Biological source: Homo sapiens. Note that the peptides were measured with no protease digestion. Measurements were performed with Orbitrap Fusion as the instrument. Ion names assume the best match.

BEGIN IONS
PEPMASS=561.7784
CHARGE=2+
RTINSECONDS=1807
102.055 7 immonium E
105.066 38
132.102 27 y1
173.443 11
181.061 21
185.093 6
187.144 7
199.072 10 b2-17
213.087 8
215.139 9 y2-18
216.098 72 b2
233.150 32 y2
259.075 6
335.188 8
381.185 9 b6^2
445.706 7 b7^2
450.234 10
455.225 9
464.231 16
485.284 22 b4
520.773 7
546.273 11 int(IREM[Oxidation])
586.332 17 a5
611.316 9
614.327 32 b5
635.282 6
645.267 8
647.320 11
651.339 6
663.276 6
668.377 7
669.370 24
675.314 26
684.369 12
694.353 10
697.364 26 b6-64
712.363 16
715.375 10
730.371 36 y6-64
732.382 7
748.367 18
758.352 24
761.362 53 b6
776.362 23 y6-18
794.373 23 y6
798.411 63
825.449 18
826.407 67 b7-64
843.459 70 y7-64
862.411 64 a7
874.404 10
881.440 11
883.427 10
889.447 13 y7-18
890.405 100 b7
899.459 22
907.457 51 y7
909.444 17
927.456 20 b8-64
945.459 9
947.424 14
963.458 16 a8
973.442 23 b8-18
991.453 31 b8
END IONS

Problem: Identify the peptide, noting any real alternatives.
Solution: SQIREM[Oxidation]ETL
Assignment confidence: high, 99%

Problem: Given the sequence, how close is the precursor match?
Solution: m/z (calc) = 561.7766; error = +3.2 ppm.

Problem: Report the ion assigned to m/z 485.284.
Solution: Peak m/z 485.284 -> b4: the first 4 residues (SQIR), charge 1+.

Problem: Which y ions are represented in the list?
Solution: y1, y2, y6 and y7.